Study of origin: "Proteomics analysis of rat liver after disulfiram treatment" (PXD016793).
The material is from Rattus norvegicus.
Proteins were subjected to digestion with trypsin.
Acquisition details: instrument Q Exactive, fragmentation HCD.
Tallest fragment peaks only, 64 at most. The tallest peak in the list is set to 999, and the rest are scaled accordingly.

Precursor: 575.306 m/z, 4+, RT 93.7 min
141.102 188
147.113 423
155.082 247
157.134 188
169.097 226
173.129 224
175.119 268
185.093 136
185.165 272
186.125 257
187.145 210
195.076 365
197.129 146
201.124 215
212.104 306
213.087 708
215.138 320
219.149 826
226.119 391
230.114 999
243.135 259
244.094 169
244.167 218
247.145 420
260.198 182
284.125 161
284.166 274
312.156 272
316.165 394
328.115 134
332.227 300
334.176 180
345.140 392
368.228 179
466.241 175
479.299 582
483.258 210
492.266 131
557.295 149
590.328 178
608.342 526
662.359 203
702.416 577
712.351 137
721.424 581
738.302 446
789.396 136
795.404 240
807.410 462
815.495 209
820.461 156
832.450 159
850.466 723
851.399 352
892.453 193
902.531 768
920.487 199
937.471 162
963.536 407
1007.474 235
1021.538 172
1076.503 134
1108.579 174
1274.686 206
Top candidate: TQDPAKAPNTPDVLEIEFK[+57.0215]K (85%) / something unlisted (15%)
PTMs: carbamidomethylation on K19
Calculated monoisotopic mass: 2297.1903 Da
Observed mass: 2297.195 Da
Order not shown by the fragments: T1-Q2, P4-A7, P8-T10, P11-V13
Peak labels: 147.11 [y(1) +K], 332.23 [y(2) +K[+57.0215]], 479.30 [y(3) +F], 608.34 [y(4) +E], 721.42 [y(5) +I], 850.47 [y(6) +E], 284.17 [y(6)+++], 963.54 [y(7) +L], 1274.69 [y(10) +PDV], 230.11 [b(2) +TQ], 345.14 [b(3) +D], 712.35 [b(7)], 789.40 [b(15)++], 590.33 [y(4)-H2O], 832.45 [y(6)-H2O], 920.49 [y(16)-NH3++], 212.10 [b(2)-H2O], 213.09 [b(2)-NH3], 328.12 [b(3)-NH3], 312.16 [b(6)-H2O++], 1007.47 [b(10)-NH3], 141.10 [internal PA-CO], 169.10 [internal PA], 215.14 [internal LE-CO], 243.14 [internal LE], 244.09 [internal QD], 284.13 [internal DPA], 368.23 [internal PAKA]